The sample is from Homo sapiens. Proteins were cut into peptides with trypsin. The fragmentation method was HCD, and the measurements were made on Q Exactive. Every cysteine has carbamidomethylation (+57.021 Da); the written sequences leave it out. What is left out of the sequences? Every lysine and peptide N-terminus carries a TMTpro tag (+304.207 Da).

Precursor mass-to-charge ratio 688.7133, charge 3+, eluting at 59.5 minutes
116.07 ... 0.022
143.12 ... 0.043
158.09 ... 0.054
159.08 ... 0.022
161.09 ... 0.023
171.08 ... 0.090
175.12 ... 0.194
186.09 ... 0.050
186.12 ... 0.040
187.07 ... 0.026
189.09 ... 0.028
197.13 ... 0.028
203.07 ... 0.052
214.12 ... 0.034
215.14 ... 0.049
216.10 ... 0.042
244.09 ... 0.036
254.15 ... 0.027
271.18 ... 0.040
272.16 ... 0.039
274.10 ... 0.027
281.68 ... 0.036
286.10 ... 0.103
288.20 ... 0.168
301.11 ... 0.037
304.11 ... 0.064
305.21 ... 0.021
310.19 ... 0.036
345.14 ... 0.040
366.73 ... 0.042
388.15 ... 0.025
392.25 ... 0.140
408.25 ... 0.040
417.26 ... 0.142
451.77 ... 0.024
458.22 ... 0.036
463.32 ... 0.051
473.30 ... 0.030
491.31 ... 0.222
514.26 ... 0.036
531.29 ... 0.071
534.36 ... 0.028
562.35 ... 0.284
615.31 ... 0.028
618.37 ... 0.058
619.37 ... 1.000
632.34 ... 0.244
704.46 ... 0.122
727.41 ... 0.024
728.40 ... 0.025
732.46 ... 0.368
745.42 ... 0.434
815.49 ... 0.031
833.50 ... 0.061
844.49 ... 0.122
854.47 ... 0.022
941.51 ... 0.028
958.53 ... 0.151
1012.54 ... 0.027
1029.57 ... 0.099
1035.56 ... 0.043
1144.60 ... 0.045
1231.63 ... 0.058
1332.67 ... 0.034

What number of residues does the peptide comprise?
Residue count: 17.

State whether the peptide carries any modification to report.
No, there is none to report.

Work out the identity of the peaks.
- 175.12: y1 +R
- 288.20: y2 +L
- 531.29: y4 +NE
- 632.34: y5 +T
- 745.42: y6 +L
- 844.49: y7 +V
- 958.53: y8 +N
- 1029.57: y9 +A
- 1144.60: y10 +D
- 1231.63: y11 +S
- 1332.67: y12 +T
- 392.25: b1 +S
- 491.31: b2 +V
- 562.35: b3 +A
- 619.37: b4 +G
- 732.46: b5 +I
- 833.50: b6 +T
- 1035.56: b8 +SD
- 158.09: y1-NH3
- 271.18: y2-NH3
- 514.26: y4-NH3
- 615.31: y5-NH3
- 727.41: y6-H2O
- 728.40: y6-NH3
- 941.51: y8-NH3
- 1012.54: y9-NH3
- 473.30: b2-H2O
- 815.49: b6-H2O
- 463.32: a2
- 534.36: a3
- 704.46: a5
- 159.08: internal DA-CO
- 161.09: internal TS-CO
- 171.08: internal TS-H2O
- 186.09: internal AN
- 186.12: internal NV-CO
- 187.07: internal DA
- 189.09: internal TS
- 197.13: internal IT-H2O
- 203.07: internal SD
- 214.12: internal NV
- 215.14: internal IT
- 216.10: internal TN
- 244.09: internal NE
- 254.15: internal GIT-H2O
- 272.16: internal GIT
- 274.10: internal SDA
- 286.10: internal TSD-H2O
- 301.11: internal DAN
- 304.11: internal TSD
- 345.14: internal TNE
- 388.15: internal SDAN
- 458.22: internal LTNE
- 305.21: whole tag

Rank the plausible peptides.
SVAGITSDANVLTNELR (99%)

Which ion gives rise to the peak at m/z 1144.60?
That's y10 at m/z 1144.60, in other words the last 10 residues (DANVLTNELR), charge 1+.

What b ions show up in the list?
b1, b2, b3, b4, b5, b6 and b8.

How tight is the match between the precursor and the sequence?
The error is -0.1 ppm relative to the theoretical m/z of 688.7134.